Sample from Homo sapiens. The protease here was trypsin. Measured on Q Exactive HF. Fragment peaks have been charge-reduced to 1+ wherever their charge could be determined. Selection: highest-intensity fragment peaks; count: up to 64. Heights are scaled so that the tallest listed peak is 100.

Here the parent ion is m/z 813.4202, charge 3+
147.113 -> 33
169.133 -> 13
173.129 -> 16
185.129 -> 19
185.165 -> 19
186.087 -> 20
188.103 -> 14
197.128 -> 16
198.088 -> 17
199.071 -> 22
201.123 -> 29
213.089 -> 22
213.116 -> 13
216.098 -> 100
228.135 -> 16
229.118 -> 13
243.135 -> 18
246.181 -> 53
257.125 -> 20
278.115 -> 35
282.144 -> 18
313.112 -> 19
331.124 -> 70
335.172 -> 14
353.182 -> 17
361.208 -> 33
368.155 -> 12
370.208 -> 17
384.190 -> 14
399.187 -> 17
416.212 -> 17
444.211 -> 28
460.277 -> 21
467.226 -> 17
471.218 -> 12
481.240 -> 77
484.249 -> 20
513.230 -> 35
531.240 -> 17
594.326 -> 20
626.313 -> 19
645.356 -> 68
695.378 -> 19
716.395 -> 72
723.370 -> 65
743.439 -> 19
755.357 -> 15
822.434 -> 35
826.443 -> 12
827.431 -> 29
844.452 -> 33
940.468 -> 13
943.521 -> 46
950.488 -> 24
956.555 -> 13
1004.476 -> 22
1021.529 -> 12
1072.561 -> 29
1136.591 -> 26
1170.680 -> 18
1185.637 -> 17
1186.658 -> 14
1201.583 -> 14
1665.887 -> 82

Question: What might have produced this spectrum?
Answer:
1. NTDISIEPPSAQLEVQAGQVDVK - firm, 99%

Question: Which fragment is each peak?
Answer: 147.113 = y(1); 173.129 = IS-CO internal; 186.087 = GQ internal; 188.103 = a(2); 198.088 = b(2)-H2O; 199.071 = b(2)-NH3; 201.123 = IS internal; 216.098 = b(2); 228.135 = VQ internal; 229.118 = DI internal; 243.135 = IE internal; 246.181 = y(2); 257.125 = QAG internal; 282.144 = PPS internal; 313.112 = b(3)-H2O; 331.124 = b(3); 353.182 = PPSA internal; 361.208 = y(3); 384.190 = PSAQ internal; 416.212 = a(4); 444.211 = b(4); 460.277 = y(4); 481.240 = PPSAQ internal; 513.230 = b(5)-H2O; 531.240 = b(5); 594.326 = PPSAQL internal; 626.313 = b(6)-H2O; 645.356 = y(6); 716.395 = y(7); 755.357 = b(7)-H2O; 826.443 = y(8)-H2O; 827.431 = y(8)-NH3; 844.452 = y(8); 943.521 = y(9); 1072.561 = y(10); 1185.637 = y(11); 1665.887 = y(16)